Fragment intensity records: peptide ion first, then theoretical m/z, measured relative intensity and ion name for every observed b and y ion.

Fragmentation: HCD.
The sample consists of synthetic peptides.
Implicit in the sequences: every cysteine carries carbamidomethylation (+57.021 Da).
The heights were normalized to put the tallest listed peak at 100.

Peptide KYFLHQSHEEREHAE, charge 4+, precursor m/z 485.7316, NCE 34
1. 148.060[89.4] = y1
2. 219.098[64.8] = y2
3. 292.166[6.5] = b2
4. 321.154[10.8] = y5++
5. 345.192[15.1] = b5++
6. 356.156[8.5] = y3
7. 375.164[1.4] = y9+++
8. 385.675[44.7] = y6++
9. 409.221[6.4] = b6++
10. 417.850[2.9] = y10+++
11. 439.234[26.7] = b3
12. 450.196[6.6] = y7++
13. 463.536[56.1] = y11+++
14. 485.199[3.3] = y4
15. 485.909[2.5] = b11+++
16. 501.231[30.4] = y12+++
17. 518.726[35.1] = y8++
18. 521.267[5.5] = b8++
19. 528.923[5.2] = b12+++
20. 550.254[56.4] = y13+++
21. 562.242[65.4] = y9++
22. 574.610[31.0] = b13+++
23. 598.289[4.3] = b14+++
24. 604.608[100.0] = y14+++
25. 626.271[42.3] = y10++
26. 641.300[9.2] = y5
27. 689.377[11.2] = b5
28. 694.801[59.7] = y11++
29. 751.343[47.5] = y12++
30. 770.343[12.2] = y6
31. 792.881[3.7] = b12++
32. 824.877[14.8] = y13++
33. 899.385[13.4] = y7
34. 1036.444[4.0] = y8
35. 1123.476[5.8] = y9
36. 1251.535[2.3] = y10

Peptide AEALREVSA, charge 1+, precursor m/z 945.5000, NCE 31
1. 201.087[16.1] = b2
2. 272.124[39.0] = b3
3. 385.208[14.6] = b4
4. 541.309[42.6] = b5
5. 561.299[11.7] = y5
6. 670.352[23.4] = b6
7. 674.383[10.4] = y6
8. 745.420[93.4] = y7
9. 769.420[12.2] = b7
10. 856.452[17.4] = b8
11. 874.463[100.0] = y8

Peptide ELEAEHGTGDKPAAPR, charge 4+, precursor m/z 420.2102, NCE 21
1. 243.134[2.3] = b2
2. 256.153[15.1] = y5++
3. 320.200[1.3] = y6++
4. 369.528[12.5] = y11+++
5. 406.225[2.5] = y8++
6. 412.542[16.5] = y12+++
7. 436.221[100.0] = y13+++
8. 479.236[58.2] = y14+++
9. 485.259[5.8] = y10++
10. 511.299[9.4] = y5
11. 516.930[3.1] = y15+++
12. 553.789[3.2] = y11++
13. 653.829[1.1] = y13++

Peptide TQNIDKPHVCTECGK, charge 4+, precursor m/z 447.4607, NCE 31
1. 147.113[38.9] = y1
2. 204.134[39.5] = y2
3. 230.114[51.7] = b2
4. 344.156[11.5] = b3
5. 364.165[73.3] = y3
6. 377.647[4.2] = y6++
7. 399.211[5.7] = b7++
8. 427.181[10.6] = y7++
9. 432.212[10.4] = b11+++
10. 457.241[10.8] = b4
11. 467.741[11.0] = b8++
12. 481.895[14.6] = y12+++
13. 493.208[29.7] = y4
14. 495.710[27.4] = y8++
15. 519.910[13.7] = y13+++
16. 544.237[100.0] = y9++
17. 562.596[14.1] = y14+++
18. 594.255[45.7] = y5
19. 597.290[8.9] = b10++
20. 608.284[33.0] = y10++
21. 665.798[73.6] = y11++
22. 722.340[24.7] = y12++
23. 754.286[60.4] = y6
24. 779.361[7.6] = y13++
25. 853.354[36.7] = y7
26. 990.413[5.9] = y8
27. 1087.466[19.1] = y9

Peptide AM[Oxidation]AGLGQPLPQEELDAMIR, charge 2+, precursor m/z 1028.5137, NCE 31
1. 175.119[8.5] = y1
2. 219.080[11.9] = b2
3. 288.203[3.0] = y2
4. 290.117[4.2] = b3
5. 347.138[10.7] = b4
6. 419.243[4.0] = y3
7. 460.222[13.1] = b5
8. 490.281[21.3] = y4
9. 517.244[6.2] = b6
10. 601.298[11.8] = y10++
11. 605.308[5.3] = y5
12. 645.302[10.8] = b7
13. 706.366[2.0] = y12++
14. 718.392[5.6] = y6
15. 847.434[6.3] = y7
16. 855.439[4.4] = b9
17. 855.448[4.4] = y15++
18. 976.477[5.0] = y8
19. 1104.535[2.6] = y9
20. 1201.588[62.5] = y10
21. 1314.672[4.2] = y11
22. 1411.725[100.0] = y12
23. 1539.784[3.2] = y13
24. 1596.805[18.1] = y14
25. 1709.889[1.1] = y15
26. 1766.911[1.7] = y16
27. 1837.948[1.4] = y17

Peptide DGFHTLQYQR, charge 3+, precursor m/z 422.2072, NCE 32
1. 173.056[6.8] = b2
2. 175.119[38.4] = y1
3. 229.095[0.5] = b4++
4. 233.624[2.4] = y3++
5. 279.619[0.7] = b5++
6. 303.178[36.5] = y2
7. 320.124[0.8] = b3
8. 336.161[1.2] = b6++
9. 404.719[1.9] = y6++
10. 457.183[8.9] = b4
11. 466.241[100.0] = y3
12. 473.249[7.5] = y7++
13. 546.783[0.9] = y8++
14. 558.231[16.3] = b5
15. 575.294[2.4] = y9++
16. 594.299[32.1] = y4
17. 671.315[5.9] = b6
18. 707.383[9.3] = y5
19. 799.373[2.0] = b7
20. 808.431[18.8] = y6
21. 945.490[1.1] = y7

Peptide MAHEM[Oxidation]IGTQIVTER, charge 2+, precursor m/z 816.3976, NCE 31
1. 175.119[58.9] = y1
2. 340.144[61.4] = b3
3. 405.209[20.6] = y3
4. 469.186[32.0] = b4
5. 504.278[22.6] = y4
6. 616.222[20.7] = b5
7. 715.359[90.7] = y12++
8. 846.468[23.4] = y7
9. 903.489[100.0] = y8
10. 1016.573[45.2] = y9
11. 1163.609[39.8] = y10
12. 1292.651[35.4] = y11

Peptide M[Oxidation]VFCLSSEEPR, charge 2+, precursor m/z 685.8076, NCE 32
1. 175.119[4.2] = y1
2. 247.111[34.8] = b2
3. 272.172[44.7] = y2
4. 394.180[35.9] = b3
5. 401.214[8.4] = y3
6. 489.221[1.8] = y8++
7. 530.257[5.8] = y4
8. 554.210[4.5] = b4
9. 562.756[0.9] = y9++
10. 617.289[29.6] = y5
11. 667.294[1.5] = b5
12. 704.321[62.9] = y6
13. 754.326[0.4] = b6
14. 817.405[45.5] = y7
15. 977.436[69.4] = y8
16. 1124.504[100.0] = y9
17. 1223.573[7.1] = y10